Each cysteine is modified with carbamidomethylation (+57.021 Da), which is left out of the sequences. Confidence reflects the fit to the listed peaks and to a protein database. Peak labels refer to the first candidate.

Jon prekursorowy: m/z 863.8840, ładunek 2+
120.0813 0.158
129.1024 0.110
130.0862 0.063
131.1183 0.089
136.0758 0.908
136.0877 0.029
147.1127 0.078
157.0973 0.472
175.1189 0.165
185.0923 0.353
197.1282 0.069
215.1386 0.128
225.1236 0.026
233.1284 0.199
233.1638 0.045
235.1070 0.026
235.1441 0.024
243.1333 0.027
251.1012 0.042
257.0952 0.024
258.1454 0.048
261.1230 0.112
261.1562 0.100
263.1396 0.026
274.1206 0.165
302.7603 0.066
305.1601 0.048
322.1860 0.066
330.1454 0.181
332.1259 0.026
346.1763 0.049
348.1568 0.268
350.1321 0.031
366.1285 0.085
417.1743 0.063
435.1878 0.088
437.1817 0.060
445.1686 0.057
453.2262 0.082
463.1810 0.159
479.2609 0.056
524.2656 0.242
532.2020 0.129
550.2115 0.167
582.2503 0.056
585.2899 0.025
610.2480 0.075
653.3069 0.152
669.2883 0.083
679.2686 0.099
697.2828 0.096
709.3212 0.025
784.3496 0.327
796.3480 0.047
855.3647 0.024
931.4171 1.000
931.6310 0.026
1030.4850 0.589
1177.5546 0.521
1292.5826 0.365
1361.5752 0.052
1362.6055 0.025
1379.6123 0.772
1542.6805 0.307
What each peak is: 120.0813 -> Imm-F, 136.0758 -> Imm-Y, 157.0973 -> a(2), 175.1189 -> y(1), 185.0923 -> b(2), 233.1284 -> internal PY-CO, 251.1012 -> internal YS, 261.1230 -> internal PY, 305.1601 -> y(2)-NH3, 322.1860 -> y(2), 330.1454 -> b(3)-H2O, 332.1259 -> internal MEA, 348.1568 -> b(3), 350.1321 -> internal SDF, 366.1285 -> internal YSD, 417.1743 -> b(4)-H2O, 435.1878 -> b(4), 453.2262 -> y(3), 463.1810 -> internal PYSD, 524.2656 -> y(4), 532.2020 -> b(5)-H2O, 550.2115 -> b(5), 610.2480 -> internal PYSDF, 653.3069 -> y(5), 669.2883 -> a(6), 679.2686 -> b(6)-H2O, 697.2828 -> b(6), 709.3212 -> internal PYSDFV, 784.3496 -> y(6), 796.3480 -> b(7), 855.3647 -> precursor-NH3(2+), 931.4171 -> y(7), 1030.4850 -> y(8), 1177.5546 -> y(9), 1292.5826 -> y(10), 1379.6123 -> y(11), 1542.6805 -> y(12)
Assignment: SPYSDFVFMEAMFR, confident
Intensity explained: 85%
Cleavages seen: 12 of 13
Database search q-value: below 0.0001
From protein: NADH dehydrogenase [ubiquinone] 1 alpha subcomplex subunit 10, mitochondrial (ND-42, P91929)
Protein positions: 190-203

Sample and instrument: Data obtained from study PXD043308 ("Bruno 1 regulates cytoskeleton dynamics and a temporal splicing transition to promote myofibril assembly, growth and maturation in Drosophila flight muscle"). Sample organism: Drosophila melanogaster. The sample: material: flight muscle. For digestion, trypsin was used. MS2 spectra: HCD, acquired on Q Exactive HF.